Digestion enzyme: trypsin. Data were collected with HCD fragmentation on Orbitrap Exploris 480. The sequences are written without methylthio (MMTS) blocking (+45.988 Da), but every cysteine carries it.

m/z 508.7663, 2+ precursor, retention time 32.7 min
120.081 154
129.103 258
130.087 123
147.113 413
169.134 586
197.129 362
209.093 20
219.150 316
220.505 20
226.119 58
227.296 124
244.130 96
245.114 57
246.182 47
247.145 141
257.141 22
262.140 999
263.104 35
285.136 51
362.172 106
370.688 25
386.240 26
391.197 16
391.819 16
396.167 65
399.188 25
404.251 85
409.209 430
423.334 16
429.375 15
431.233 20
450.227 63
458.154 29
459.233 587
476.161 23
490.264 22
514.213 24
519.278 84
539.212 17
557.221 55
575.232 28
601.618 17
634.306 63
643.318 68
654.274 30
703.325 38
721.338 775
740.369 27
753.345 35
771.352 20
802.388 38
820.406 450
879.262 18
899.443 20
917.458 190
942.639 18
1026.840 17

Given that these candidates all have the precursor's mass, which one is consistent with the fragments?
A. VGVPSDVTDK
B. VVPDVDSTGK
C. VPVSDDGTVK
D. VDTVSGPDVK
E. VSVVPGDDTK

Candidate C: VPVSDDGTVK.

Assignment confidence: near certain, 99%
Assigned peaks: [(721.338, "y7+"), (459.233, "y9++"), (169.134, "a2+"), (820.406, "y8+"), (147.113, "y1+"), (197.129, "b2+"), (129.103, "y1-H2O+"), (917.458, "y9+"), (130.087, "y1-NH3+"), (404.251, "y4+"), (519.278, "y5+"), (634.306, "y6+"), (450.227, "y9-H2O++"), (246.182, "y2+"), (703.325, "y7-H2O+"), (802.388, "y8-H2O+"), (753.345, "b8-H2O+"), (386.240, "y4-H2O+"), (399.188, "int(PVSD)"), (514.213, "int(PVSDD)"), (899.443, "y9-H2O+"), (771.352, "b8+")]